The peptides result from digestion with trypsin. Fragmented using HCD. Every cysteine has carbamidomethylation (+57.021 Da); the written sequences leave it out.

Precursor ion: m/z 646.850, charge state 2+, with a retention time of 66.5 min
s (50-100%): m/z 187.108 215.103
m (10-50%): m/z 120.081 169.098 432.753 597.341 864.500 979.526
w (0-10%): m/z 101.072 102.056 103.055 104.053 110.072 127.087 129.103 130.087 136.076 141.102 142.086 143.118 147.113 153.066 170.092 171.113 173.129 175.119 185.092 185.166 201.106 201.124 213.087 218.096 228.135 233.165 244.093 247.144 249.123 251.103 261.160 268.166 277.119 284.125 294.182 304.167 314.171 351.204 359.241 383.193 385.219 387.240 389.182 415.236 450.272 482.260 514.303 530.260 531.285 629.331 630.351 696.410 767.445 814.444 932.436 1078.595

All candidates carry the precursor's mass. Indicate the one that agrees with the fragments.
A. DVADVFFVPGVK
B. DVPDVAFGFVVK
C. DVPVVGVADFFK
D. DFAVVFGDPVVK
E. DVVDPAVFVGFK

E, sequence DVVDPAVFVGFK. Matched b and y ion counts: 3 for A, 5 for B, 4 for C, 1 for D and 13 for E.

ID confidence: 99%
Interpreted peaks: 120.081 F immonium; 129.103 y1-H2O; 130.087 y1-NH3; 141.102 int. PA-CO; 143.118 int. AV-CO; 147.113 y1; 169.098 int. PA; 171.113 int. AV; 185.092 int. DP-CO; 187.108 a2; 213.087 int. DP; 215.103 b2; 247.144 int. VF; 268.166 int. PAV; 284.125 int. DPA; 294.182 y2; 304.167 int. FVG; 314.171 b3; 351.204 y3; 383.193 int. VDPA; 415.236 int. PAVF; 432.753 y8(2+); 450.272 y4; 514.303 int. PAVFV; 531.285 y10-NH3(2+); 597.341 y5; 696.410 y6; 767.445 y7; 864.500 y8; 979.526 y9; 1078.595 y10